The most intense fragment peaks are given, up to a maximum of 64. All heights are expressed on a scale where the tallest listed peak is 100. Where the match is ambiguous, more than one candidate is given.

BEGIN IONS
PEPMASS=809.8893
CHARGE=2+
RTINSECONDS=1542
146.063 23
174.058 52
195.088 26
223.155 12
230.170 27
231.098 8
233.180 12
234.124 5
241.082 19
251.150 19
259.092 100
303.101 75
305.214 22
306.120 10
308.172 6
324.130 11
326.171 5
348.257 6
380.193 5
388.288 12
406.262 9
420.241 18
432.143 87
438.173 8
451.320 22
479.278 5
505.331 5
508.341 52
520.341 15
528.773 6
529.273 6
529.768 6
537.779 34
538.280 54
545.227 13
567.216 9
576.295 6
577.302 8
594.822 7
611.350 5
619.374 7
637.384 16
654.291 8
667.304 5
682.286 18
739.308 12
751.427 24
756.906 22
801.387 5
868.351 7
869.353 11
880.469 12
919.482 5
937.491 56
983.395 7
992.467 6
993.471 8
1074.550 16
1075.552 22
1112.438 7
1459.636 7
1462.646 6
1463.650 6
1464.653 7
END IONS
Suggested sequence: (ac)-MEELHGENEGK(tmtpro)
Confidence: secure
Modified residues: acetylation on the N-terminus and a TMTpro tag on K11
Share of listed intensity explained: 71%
Bond coverage: 10 of 10
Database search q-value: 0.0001
Observed mass: 1617.764 Da
Identified fragments: [(451.320, "y1 +K(tmtpro)"), (508.341, "y2 +G"), (637.384, "y3 +E"), (751.427, "y4 +N"), (880.469, "y5 +E"), (937.491, "y6 +G"), (1074.550, "y7 +H"), (537.779, "y7++"), (174.058, "b1 +(ac)-M"), (303.101, "b2 +E"), (432.143, "b3 +E"), (545.227, "b4 +L"), (682.286, "b5 +H"), (739.308, "b6 +G"), (868.351, "b7 +E"), (619.374, "y3-H2O"), (919.482, "y6-H2O"), (528.773, "y7-H2O++"), (146.063, "a1"), (654.291, "a5"), (195.088, "internal-HG"), (223.155, "internal-LH-CO"), (231.098, "internal-EE-CO"), (241.082, "internal-EE-H2O"), (251.150, "internal-LH"), (259.092, "internal-EE"), (306.120, "internal-HGE-H2O"), (308.172, "internal-LHG"), (324.130, "internal-HGE"), (380.193, "internal-ELH"), (438.173, "internal-HGEN"), (305.214, "cleaved tag"), (529.273, "y7-H2O++ isotope")]

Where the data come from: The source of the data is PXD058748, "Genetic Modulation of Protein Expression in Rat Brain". Species sampled: Rattus norvegicus. Experimental condition: material: whole brain. Protein digestion was performed with trypsin. Data were collected with HCD fragmentation on Orbitrap Fusion.